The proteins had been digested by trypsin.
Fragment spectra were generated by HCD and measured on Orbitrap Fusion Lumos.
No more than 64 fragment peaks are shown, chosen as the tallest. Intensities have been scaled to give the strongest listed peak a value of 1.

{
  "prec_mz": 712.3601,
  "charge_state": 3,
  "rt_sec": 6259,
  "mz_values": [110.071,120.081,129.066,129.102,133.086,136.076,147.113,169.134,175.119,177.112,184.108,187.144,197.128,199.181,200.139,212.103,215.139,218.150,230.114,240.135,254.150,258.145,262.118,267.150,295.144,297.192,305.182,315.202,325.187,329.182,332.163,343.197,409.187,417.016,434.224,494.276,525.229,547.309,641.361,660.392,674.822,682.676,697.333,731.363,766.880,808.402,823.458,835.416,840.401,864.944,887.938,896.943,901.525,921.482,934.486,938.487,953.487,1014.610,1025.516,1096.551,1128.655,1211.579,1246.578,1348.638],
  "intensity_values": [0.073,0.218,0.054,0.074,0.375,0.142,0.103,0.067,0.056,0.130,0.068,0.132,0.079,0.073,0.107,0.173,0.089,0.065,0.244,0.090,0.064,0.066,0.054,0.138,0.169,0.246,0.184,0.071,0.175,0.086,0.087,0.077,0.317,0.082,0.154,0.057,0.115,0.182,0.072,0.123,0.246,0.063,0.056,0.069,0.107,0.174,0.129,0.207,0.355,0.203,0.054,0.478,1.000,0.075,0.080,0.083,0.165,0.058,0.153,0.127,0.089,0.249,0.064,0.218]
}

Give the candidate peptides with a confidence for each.
AGTLIM[+15.9949]ALHDASDYLLESAK, 99%

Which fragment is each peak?
110.071 -> immonium H | 129.066 -> b_2 | 129.102 -> y_1-H2O | 136.076 -> immonium Y | 147.113 -> y_1 | 187.144 -> int. TL-CO | 197.128 -> int. TL-H2O | 200.139 -> y_2-H2O | 212.103 -> b_3-H2O | 215.139 -> int. TL | 218.150 -> y_2 | 230.114 -> b_3 | 305.182 -> y_3 | 315.202 -> a_4 | 325.187 -> b_4-H2O | 332.163 -> int. IM[+15.9949]A | 343.197 -> b_4 | 434.224 -> y_4 | 547.309 -> y_5 | 660.392 -> y_6 | 674.822 -> y_12++ | 731.363 -> y_13++ | 766.880 -> y_14++ | 808.402 -> y_15-CH4SO++ | 823.458 -> y_7 | 840.401 -> y_15++ | 864.944 -> y_16-CH4SO++ | 887.938 -> y_16-H2O++ | 896.943 -> y_16++ | 921.482 -> y_17-CH4SO++ | 938.487 -> y_8 | 953.487 -> y_17++ | 1025.516 -> y_9 | 1096.551 -> y_10 | 1211.579 -> y_11 | 1348.638 -> y_12